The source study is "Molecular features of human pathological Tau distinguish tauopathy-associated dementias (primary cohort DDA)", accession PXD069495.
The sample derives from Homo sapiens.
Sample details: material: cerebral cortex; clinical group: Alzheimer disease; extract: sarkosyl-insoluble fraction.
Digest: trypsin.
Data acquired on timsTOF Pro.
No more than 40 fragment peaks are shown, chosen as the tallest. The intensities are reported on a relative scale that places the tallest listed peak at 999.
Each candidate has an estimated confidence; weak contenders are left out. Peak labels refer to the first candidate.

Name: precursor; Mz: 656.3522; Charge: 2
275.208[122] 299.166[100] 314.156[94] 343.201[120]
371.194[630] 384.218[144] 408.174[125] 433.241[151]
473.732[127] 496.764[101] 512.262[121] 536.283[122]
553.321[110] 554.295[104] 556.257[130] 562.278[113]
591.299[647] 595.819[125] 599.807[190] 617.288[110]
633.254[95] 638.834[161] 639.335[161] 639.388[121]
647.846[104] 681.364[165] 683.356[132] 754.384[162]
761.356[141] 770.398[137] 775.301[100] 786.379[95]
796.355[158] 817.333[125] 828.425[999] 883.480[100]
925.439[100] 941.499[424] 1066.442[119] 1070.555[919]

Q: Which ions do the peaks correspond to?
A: y2 +KK = 275.208 | y5 +ENY = 681.364 | y6 +F = 828.425 | y7 +I = 941.499 | y8 +E = 1070.555 | y9^2 +Q = 599.807 | b3 +LQE = 371.194 | y9-NH3^2 = 591.299 | a3 = 343.201 | precursor-NH3^2 = 647.846

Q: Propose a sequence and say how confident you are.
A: LQEIFENYKK, probability 0.98

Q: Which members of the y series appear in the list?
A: y2, y5, y6, y7, y8 and y9.